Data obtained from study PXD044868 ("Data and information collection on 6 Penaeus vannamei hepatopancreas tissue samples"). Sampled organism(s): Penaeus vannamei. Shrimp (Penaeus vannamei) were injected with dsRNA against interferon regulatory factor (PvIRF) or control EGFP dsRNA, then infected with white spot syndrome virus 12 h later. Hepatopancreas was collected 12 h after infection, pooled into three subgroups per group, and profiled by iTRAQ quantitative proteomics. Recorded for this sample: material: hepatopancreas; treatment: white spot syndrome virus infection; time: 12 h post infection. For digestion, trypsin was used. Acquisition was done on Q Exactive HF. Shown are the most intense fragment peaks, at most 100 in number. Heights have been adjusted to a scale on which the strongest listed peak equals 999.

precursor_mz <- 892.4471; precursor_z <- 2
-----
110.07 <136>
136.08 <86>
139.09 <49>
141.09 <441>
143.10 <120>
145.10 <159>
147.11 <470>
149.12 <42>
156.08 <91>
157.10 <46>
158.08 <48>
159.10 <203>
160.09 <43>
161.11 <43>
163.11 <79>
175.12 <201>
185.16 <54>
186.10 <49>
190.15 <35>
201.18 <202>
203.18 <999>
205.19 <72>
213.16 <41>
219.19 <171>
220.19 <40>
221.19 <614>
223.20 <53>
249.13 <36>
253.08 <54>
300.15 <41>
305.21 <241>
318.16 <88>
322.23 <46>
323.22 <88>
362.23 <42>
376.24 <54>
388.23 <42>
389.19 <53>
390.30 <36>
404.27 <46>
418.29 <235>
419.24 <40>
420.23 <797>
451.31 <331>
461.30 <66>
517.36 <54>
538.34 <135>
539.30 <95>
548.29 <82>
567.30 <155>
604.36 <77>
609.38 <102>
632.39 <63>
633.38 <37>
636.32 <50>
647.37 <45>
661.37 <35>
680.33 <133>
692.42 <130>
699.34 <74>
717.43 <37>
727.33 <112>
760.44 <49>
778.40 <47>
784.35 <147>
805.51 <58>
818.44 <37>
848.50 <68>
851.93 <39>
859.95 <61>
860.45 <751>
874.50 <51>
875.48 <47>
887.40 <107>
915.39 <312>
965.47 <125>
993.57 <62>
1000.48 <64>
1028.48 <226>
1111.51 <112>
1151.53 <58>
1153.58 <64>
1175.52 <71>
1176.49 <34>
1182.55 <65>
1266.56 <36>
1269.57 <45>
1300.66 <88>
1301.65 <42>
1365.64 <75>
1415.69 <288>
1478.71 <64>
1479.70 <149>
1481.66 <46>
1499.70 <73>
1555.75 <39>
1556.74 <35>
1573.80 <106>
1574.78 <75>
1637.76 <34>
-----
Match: (itraq8)-DFC(cam)GMLM(ox)ASK(itraq8)
Confidence: 99%
Mods: an iTRAQ 8-plex tag on the N-terminus, carbamidomethylation on C3, oxidation on M7 and an iTRAQ 8-plex tag on K10
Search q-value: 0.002
Source protein: Sphingomyelin phosphodiesterase (C7M84_010763, A0A423T323)
Protein positions: 149-158
Neutral mass: 1782.880 Da
Order taken from the database: none
What each peak is: tag ion (305.21); b1 (420.23); y1 (451.31); y2 (538.34); a2 (539.30); b2 (567.30); y3 (609.38); y4-CH4SO (692.42); a3 (699.34); b3 (727.33); b4 (784.35); p-CH4SO 2+ (860.45); a5 (887.40); b5 (915.39); a6 (1000.48); b6 (1028.48); b7-CH4SO (1111.51); y8-CH4SO (1153.58); b7 (1175.52); b8-CH4SO (1182.55); b9-CH4SO (1269.57); y9-CH4SO (1300.66)